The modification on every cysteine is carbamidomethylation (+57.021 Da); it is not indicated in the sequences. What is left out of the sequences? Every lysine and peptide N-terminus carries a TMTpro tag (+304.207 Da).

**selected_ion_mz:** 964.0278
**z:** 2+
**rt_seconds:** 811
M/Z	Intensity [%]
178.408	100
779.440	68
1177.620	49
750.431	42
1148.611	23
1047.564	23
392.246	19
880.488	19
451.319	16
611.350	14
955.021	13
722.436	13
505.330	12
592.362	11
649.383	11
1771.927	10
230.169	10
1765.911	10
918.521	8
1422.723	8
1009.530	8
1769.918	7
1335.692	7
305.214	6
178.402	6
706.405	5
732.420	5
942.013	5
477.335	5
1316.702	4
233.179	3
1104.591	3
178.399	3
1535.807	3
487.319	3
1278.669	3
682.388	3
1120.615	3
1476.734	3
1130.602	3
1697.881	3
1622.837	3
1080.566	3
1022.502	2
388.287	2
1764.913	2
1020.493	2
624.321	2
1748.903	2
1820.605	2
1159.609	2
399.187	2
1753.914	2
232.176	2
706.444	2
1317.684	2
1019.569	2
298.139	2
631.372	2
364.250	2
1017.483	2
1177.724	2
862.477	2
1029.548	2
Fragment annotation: int(PAE) = 298.14; whole tag = 305.21; a1 = 364.25; b1 = 392.25; int(TPAE) = 399.19; y1 = 451.32; a2 = 477.34; b2-18 = 487.32; b2 = 505.33; b3 = 592.36; y2 = 611.35; b4-18 = 631.37; b4 = 649.38; y3 = 682.39; a5 = 722.44; b5-18 = 732.42; b5 = 750.43; y4 = 779.44; y5-18 = 862.48; y5 = 880.49; b7 = 918.52; precursor-18^2+ = 955.02; y6 = 1009.53; a8 = 1019.57; b8-18 = 1029.55; b8 = 1047.56; y7 = 1080.57; a9 = 1120.62; b9-18 = 1130.60; b9 = 1148.61; y8-18 = 1159.61; y8 = 1177.62; y9 = 1278.67; b11 = 1316.70; y10-18 = 1317.68; y10 = 1335.69; y11 = 1422.72; b12 = 1476.73; y12 = 1535.81
Proposed peptide: SISGTPAETPACK (99%)
Elemental formula: C70[13C]14H141N17[15N]4O27S
Monoisotopic mass: 1926.0378 Da
Mass error: +1.7 ppm
Bonds covered: 12 of 12
Species: Homo sapiens
Order not shown by the fragments: none

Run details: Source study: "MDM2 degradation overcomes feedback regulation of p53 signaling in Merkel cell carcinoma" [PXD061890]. Source species: Homo sapiens. For digestion, trypsin was used. Note that the data were acquired on Orbitrap Fusion Lumos with HCD fragmentation.